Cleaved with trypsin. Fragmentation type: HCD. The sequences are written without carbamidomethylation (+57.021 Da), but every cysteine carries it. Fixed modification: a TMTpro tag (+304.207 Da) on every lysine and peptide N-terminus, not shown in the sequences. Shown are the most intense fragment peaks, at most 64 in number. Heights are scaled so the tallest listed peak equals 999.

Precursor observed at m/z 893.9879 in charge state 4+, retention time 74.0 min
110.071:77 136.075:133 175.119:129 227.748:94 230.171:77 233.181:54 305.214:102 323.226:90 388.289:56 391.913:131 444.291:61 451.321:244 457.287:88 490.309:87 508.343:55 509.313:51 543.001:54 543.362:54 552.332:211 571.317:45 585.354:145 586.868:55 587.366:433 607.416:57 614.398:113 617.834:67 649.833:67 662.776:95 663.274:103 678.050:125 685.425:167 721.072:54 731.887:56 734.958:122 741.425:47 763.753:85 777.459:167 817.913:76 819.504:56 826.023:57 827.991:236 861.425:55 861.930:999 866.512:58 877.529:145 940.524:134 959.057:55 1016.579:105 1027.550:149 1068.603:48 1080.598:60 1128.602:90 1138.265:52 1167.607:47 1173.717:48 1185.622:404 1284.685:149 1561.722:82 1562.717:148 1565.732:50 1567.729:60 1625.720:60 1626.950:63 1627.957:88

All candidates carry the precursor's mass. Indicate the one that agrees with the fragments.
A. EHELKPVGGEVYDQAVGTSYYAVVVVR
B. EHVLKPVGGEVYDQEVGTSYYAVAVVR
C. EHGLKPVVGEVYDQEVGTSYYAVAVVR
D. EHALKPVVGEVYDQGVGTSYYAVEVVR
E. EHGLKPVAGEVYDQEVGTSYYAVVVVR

C, sequence EHGLKPVVGEVYDQEVGTSYYAVAVVR.

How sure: almost certain, 99%
Peak labels: 175.119 y1, 444.291 y4, 543.362 y5, 614.398 y6, 777.459 y7, 940.524 y8, 1027.550 y9, 1128.602 y10, 1185.622 y11, 1284.685 y12, 571.317 b2, 741.425 b4, 1173.717 b5, 587.366 b5^2, 391.913 b5^3, 685.425 b7^2, 457.287 b7^3, 734.958 b8^2, 490.309 b8^3, 509.313 b9^3, 827.991 b10^2, 552.332 b10^3, 877.529 b11^2, 585.354 b11^3, 959.057 b12^2, 1016.579 b13^2, 678.050 b13^3, 1080.598 b14^2, 763.753 b15^3, 1167.607 y11-18, 110.071 H immonium, 136.075 Y immonium, 305.214 whole tag